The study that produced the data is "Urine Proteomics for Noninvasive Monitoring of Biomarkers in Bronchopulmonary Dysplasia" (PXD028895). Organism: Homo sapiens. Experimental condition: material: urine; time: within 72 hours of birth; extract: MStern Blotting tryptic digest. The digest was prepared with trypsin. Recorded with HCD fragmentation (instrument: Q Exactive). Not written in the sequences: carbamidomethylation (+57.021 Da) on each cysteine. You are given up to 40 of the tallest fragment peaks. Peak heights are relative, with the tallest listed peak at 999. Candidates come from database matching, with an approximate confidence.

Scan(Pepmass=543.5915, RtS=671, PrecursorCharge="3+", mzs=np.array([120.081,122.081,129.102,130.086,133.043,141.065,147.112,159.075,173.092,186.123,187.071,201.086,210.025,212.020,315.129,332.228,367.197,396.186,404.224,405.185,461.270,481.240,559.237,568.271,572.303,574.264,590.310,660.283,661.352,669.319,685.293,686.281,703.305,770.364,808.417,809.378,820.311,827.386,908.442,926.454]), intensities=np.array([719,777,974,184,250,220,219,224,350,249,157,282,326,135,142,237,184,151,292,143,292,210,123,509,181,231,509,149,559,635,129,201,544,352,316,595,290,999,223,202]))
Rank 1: MKENAEVGTTSNGYK [confident]
Mods: none; Mass error: +0.9 ppm; Bonds covered: 9 of 14; Observed mass: 1627.753 Da
Peak annotations:
* 129.102 = y1-H2O
* 130.086 = y1-NH3
* 141.065 = int GT-H2O
* 147.112 = y1
* 159.075 = int GT
* 173.092 = int AE-CO
* 201.086 = int AE
* 315.129 = int ENA
* 367.197 = y3
* 481.240 = y4
* 568.271 = y5
* 574.264 = b5
* 669.319 = y6
* 685.293 = b6-H2O
* 686.281 = b6-NH3
* 703.305 = b6
* 770.364 = y7
* 809.378 = y8-H2O
* 827.386 = y8
* 908.442 = y9-H2O
* 926.454 = y9
Apparently also in the isolation window: ADDKETCFAEEGKK/3 at m/z 543.25, with b2 187.071, y3 332.228, y4 461.270, b5 559.237, y5 590.310, b6 660.283, y6 661.352, y7 808.417, b7 820.311